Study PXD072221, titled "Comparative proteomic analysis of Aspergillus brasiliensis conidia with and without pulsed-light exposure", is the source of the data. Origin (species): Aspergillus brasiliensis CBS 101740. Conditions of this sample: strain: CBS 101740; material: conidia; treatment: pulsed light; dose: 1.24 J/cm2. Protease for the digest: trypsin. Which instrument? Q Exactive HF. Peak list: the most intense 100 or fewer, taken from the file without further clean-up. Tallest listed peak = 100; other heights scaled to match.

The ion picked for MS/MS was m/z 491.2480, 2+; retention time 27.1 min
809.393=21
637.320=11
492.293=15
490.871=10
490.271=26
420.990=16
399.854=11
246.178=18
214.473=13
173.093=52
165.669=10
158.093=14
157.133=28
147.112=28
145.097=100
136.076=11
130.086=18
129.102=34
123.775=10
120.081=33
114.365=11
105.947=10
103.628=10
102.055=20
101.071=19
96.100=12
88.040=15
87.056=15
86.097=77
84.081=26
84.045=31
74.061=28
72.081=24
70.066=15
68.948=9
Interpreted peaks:
  72.081 Imm-V
  74.061 a1+
  84.045 Imm-E-H2O
  84.081 Imm-K-NH3
  88.040 Imm-D
  102.055 Imm-E
  120.081 Imm-F
  129.102 y1-H2O+
  130.086 y1-NH3+
  145.097 a2+
  147.112 y1+
  173.093 b2+
  246.178 y2+
  637.320 y5+
  809.393 y7+
Best candidate: TATAEDFVK, 0.99
PTMs: none
Formula: C43H68N10O16
Theoretical neutral mass: 980.4815 Da
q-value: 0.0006